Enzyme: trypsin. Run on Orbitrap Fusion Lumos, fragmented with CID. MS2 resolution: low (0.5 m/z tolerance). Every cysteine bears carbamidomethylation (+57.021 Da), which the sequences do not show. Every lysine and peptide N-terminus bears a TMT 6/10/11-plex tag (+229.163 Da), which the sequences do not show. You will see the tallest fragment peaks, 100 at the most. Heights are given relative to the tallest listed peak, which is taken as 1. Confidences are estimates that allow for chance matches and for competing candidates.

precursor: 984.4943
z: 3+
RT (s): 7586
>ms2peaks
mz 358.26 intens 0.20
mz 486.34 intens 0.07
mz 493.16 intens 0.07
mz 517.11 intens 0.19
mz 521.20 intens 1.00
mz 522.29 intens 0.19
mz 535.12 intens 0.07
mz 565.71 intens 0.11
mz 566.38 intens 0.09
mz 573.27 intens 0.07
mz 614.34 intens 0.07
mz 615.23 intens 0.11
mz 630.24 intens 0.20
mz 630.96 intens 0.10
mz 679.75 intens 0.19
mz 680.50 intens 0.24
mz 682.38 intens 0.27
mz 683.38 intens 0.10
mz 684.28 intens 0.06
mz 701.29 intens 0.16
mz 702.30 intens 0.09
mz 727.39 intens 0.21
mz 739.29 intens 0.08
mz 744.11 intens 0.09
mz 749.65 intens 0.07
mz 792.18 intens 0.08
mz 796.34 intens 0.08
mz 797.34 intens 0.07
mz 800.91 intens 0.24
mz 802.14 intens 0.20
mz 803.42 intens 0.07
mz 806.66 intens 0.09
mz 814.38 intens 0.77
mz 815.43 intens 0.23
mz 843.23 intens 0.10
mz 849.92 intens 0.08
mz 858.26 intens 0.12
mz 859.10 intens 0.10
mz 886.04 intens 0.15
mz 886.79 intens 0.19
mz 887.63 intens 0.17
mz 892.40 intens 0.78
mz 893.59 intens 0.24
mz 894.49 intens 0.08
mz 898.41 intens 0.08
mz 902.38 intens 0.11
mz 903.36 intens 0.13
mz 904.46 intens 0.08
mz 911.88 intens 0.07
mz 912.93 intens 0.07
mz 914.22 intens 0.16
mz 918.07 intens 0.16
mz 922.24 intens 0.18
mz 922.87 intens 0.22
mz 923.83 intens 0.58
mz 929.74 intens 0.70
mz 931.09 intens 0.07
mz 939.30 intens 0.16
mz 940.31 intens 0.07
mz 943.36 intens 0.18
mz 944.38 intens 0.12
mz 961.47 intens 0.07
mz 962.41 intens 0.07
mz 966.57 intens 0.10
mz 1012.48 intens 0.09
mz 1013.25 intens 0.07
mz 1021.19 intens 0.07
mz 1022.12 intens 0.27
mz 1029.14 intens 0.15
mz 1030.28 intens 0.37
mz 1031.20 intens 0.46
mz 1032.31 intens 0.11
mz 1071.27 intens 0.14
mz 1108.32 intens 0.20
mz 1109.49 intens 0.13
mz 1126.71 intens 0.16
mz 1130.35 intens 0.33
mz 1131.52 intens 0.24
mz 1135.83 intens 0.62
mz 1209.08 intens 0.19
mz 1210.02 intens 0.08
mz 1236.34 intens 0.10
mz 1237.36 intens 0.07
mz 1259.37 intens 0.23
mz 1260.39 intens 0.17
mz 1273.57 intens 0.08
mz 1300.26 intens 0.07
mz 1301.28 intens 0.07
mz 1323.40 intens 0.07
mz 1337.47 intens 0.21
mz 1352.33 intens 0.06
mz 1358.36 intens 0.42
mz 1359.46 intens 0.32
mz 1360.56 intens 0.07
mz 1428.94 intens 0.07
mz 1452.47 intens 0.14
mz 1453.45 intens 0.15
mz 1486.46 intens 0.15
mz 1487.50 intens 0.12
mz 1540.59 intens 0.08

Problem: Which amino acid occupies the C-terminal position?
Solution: The residue is phenylalanine (F).

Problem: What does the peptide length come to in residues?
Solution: 24 amino acid residues.

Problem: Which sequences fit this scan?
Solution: QYPPSTQVEVQNDGAESPIFQQLF
Confidence: high
Other contenders: none

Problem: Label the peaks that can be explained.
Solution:
493.16 a2
517.11 y4-H2O
521.20 b2
522.29 b2 M+1
535.12 y4
800.91 b12++
858.26 b13++
886.79 b14++
892.40 y7
893.59 y7 M+1
903.36 b6
904.46 b6 M+1
922.24 b15++
1021.19 b17-H2O++
1030.28 b17++
1031.20 b7
1032.31 b7 M+1
1108.32 y9
1109.49 y9 M+1
1130.35 b8
1131.52 b8 M+1
1135.83 b19++
1209.08 b20++
1236.34 y11
1237.36 y11 M+1
1259.37 b9
1260.39 b9 M+1
1358.36 b10
1359.46 b10 M+1
1486.46 b11
1487.50 b11 M+1